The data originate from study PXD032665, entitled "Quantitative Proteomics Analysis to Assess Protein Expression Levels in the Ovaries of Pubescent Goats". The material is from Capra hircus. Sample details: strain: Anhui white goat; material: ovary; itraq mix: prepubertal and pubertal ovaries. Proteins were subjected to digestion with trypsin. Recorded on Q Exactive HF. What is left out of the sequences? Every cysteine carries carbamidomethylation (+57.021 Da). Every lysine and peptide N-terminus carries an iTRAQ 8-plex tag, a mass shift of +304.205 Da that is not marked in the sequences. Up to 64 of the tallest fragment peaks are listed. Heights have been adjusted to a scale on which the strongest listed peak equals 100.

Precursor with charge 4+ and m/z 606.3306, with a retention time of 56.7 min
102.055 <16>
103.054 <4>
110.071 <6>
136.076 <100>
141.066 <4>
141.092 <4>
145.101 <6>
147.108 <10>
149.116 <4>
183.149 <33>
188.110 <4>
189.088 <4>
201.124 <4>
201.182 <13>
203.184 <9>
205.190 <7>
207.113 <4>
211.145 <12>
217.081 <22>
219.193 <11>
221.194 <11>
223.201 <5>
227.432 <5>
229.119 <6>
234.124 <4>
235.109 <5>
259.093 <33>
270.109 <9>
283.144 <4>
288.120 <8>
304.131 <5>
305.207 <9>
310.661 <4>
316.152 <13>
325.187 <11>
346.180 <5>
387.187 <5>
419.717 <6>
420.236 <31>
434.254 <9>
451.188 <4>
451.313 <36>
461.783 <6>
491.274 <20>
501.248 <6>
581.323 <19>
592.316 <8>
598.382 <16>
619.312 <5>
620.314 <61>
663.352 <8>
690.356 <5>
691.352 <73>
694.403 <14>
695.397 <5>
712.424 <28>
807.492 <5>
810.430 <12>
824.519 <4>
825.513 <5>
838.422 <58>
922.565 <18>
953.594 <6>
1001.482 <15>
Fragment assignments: y1 = 451.313, y2 = 598.382, y3 = 712.424, y4 = 825.513, y5 = 922.565, y5²⁺ = 461.783, b1 = 420.236, b2 = 491.274, b3 = 620.314, b4 = 691.352, b5 = 838.422, b6 = 1001.482, y3-NH3 = 695.397, y4-H2O = 807.492, a3 = 592.316, a5 = 810.430, int LP-CO = 183.149, int SE-CO = 189.088, int EV-CO = 201.124, int LP = 211.145, int SE = 217.081, int EV = 229.119, int PIN = 325.187, int ASEV = 387.187, E immonium = 102.055, Y immonium = 136.076
Possible identities:
  DAEAFYASEVLPINFK	secure, 99%
Mods: only the fixed ones
Matched intensity: 68%
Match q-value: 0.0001
Residues whose order the peaks leave open: A7-L11